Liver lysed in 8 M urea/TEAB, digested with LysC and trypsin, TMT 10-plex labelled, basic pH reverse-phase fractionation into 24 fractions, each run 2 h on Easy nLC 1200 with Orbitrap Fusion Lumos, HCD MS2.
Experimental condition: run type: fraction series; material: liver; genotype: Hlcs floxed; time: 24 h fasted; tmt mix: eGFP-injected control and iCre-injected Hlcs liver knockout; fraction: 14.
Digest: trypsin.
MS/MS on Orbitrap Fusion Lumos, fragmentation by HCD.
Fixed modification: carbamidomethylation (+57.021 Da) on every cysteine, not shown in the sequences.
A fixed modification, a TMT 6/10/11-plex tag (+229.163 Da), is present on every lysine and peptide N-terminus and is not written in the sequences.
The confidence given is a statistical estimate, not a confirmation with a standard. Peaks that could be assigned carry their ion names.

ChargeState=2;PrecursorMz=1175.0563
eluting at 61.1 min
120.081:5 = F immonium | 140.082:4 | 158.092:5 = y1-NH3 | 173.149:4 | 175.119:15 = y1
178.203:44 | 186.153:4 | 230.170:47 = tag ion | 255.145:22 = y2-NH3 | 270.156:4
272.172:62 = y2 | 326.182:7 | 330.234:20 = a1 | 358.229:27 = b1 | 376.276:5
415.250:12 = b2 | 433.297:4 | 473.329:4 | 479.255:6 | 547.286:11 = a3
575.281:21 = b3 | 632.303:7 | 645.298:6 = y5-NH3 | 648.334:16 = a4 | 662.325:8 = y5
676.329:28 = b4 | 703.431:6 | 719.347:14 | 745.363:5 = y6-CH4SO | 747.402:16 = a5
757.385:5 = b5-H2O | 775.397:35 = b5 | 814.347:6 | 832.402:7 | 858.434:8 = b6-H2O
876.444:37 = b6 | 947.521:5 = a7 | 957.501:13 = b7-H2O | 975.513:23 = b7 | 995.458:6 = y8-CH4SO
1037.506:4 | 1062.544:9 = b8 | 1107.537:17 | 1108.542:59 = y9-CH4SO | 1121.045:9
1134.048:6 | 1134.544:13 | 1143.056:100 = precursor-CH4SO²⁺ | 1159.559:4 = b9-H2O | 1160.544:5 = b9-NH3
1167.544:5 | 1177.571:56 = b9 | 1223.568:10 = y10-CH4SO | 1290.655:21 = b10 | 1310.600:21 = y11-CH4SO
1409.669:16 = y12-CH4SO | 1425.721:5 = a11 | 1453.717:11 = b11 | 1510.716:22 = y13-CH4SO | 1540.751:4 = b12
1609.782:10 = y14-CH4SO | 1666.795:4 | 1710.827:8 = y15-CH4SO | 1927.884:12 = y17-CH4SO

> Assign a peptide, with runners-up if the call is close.
QGCTVTVSDLYSM(+15.99)NFEPR [confident]

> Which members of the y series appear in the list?
y1, y2 and y5.

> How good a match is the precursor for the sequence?
The expected m/z is 1175.0563, making the error 0.0 ppm.

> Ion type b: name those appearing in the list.
b1, b2, b3, b4, b5, b6, b7, b8, b9, b10, b11 and b12.

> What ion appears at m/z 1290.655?
The peak at m/z 1290.655 is the ion b10, which here means the first 10 residues (QGCTVTVSDL), charge 1+.